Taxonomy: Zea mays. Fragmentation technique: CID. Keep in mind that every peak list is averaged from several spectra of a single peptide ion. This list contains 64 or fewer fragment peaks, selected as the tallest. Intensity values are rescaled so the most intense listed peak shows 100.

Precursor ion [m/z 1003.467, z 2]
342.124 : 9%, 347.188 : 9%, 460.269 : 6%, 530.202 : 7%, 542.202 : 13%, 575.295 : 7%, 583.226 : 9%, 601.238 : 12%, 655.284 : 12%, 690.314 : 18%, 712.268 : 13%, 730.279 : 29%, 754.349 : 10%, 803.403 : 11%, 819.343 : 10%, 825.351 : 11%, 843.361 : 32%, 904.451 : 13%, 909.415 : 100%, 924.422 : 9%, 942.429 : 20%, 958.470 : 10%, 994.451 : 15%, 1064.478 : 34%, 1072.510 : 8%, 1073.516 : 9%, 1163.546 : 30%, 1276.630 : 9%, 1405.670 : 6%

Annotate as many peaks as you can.
342.124 is internal PED; 347.188 is y(3); 460.269 is y(4); 530.202 is b(5); 542.202 is internal PEDAE; 575.295 is y(5); 583.226 is b(6)-H2O; 601.238 is b(6); 655.284 is internal PEDAEI; 690.314 is y(6); 712.268 is b(7)-H2O; 730.279 is b(7); 803.403 is y(7); 825.351 is b(8)-H2O; 843.361 is b(8); 904.451 is y(8); 909.415 is y(16)²⁺; 924.422 is b(9)-H2O; 942.429 is b(9); 994.451 is parent-H2O²⁺; 1064.478 is y(9); 1163.546 is y(10); 1276.630 is y(11); 1405.670 is y(12)

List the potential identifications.
STPEDAEIVC[+57.0215]TLDDIEAK, probability 99%

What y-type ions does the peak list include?
y3, y4, y5, y6, y7, y8, y9, y10, y11, y12 and y16.

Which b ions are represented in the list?
b5, b6, b7, b8 and b9.